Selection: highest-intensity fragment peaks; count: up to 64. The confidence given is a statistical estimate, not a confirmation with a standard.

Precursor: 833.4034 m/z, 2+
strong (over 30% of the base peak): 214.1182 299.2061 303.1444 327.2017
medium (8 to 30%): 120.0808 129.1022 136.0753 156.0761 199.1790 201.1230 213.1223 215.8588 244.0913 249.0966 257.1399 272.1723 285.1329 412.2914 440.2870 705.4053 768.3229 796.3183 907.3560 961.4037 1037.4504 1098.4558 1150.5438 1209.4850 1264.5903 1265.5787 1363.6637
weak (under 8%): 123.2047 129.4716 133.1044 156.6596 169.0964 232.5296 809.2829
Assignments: 303.1444: y_2, 961.4037: y_9, 1098.4558: y_10, 214.1182: b_3, 327.2017: b_4, 440.2870: b_5, 705.4053: b_7, 1150.5438: b_12, 1264.5903: b_13, 1363.6637: b_14, 285.1329: y_2-H2O, 1209.4850: y_11-NH3, 299.2061: a_4, 412.2914: a_5, 120.0808: F immonium
Candidate: GGVLIQHGTGDDNVHF [0.99]
Mods: none
Error: +0.9 ppm
Intensity explained: 63%
Cleavages seen: 8 of 15
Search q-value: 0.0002
Measured neutral mass: 1664.792 Da
Order not shown by the fragments: G1-V3, G8-D12, H15-F16

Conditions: Conditions of this sample: material: conidial surface peptides (trypsin shaving); medium: potato dextrose agar. The proteins were cleaved with trypsin. The peptides were measured on Q Exactive HF.